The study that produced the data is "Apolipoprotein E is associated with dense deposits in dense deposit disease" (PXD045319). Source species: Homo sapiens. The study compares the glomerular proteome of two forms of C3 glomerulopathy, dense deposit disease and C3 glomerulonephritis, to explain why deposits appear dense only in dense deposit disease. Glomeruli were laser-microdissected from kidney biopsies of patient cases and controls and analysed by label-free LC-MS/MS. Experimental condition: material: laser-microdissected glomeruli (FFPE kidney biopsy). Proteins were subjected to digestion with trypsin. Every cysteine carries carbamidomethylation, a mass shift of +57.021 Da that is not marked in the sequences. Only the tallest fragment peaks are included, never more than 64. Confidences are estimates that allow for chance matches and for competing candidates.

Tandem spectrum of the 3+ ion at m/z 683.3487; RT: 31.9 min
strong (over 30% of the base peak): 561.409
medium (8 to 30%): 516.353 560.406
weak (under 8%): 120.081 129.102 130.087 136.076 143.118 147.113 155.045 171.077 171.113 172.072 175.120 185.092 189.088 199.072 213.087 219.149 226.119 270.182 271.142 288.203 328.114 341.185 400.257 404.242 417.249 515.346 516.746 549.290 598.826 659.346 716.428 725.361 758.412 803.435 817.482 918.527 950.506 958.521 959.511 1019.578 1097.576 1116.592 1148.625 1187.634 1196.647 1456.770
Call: GNVFSSPTAAGTPN(deam)KETAGLK 0.75
Fragment matches:
| m/z | ion |
|---|---|
| 147.11 | y1 |
| 958.52 | y9 |
| 1116.59 | y11 |
| 1187.63 | y12 |
| 1456.77 | y15 |
| 172.07 | b2 |
| 271.14 | b3 |
| 129.10 | y1-H2O |
| 130.09 | y1-NH3 |
| 155.05 | b2-NH3 |
| 120.08 | imm(F) |